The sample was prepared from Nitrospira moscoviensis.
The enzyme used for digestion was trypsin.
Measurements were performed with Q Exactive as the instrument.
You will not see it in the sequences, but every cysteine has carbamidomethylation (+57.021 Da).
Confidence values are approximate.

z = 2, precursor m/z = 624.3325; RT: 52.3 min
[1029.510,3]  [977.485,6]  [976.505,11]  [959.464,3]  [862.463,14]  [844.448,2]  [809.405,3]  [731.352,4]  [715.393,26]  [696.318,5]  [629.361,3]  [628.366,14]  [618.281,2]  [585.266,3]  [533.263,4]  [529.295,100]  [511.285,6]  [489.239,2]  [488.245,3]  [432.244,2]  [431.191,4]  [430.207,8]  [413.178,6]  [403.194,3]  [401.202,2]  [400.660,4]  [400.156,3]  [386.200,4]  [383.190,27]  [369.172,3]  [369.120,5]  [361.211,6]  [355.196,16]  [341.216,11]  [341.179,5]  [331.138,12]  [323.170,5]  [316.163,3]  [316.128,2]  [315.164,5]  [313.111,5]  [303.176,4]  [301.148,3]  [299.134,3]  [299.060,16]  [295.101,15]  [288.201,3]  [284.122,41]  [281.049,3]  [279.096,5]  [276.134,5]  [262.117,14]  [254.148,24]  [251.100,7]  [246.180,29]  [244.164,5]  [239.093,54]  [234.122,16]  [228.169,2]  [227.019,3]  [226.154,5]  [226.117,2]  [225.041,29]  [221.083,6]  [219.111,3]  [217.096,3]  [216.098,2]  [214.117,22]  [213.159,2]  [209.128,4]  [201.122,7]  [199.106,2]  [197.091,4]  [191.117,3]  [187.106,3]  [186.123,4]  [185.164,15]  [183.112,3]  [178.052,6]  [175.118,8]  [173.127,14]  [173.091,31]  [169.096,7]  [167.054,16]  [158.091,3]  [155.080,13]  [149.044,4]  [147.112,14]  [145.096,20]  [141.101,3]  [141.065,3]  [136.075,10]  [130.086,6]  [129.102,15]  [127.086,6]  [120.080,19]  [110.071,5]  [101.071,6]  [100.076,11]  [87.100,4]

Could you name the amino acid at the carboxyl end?
K, that is, lysine.

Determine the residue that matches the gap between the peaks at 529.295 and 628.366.
Taking the difference yields 99.071, in agreement with valine (V), residue mass 99.068.

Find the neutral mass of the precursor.
Applying (m/z − 1.00728) × 2 yields 1246.650 Da.

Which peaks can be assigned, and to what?
147.112 is y(1); 246.180 is y(2); 432.244 is y(4); 529.295 is y(5); 628.366 is y(6); 715.393 is y(7); 862.463 is y(8); 976.505 is y(9); 173.091 is b(2); 386.200 is b(4); 533.263 is b(5); 129.102 is y(1)-H2O; 130.086 is y(1)-NH3; 228.169 is y(2)-H2O; 511.285 is y(5)-H2O; 844.448 is y(8)-H2O; 155.080 is b(2)-H2O; 254.148 is b(3)-H2O; 369.172 is b(4)-NH3; 145.096 is a(2); 244.164 is a(3); 284.122 is int(PAD); 315.164 is int(TVN); 355.196 is int(SVPA); 383.190 is int(VPAD); 120.080 is imm(F)

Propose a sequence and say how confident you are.
ATVNFSVPADVK
Chance of being right: 99%

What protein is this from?
Uncharacterized protein (NITMOv2_1049, A0A0K2G967), residues 2 to 13.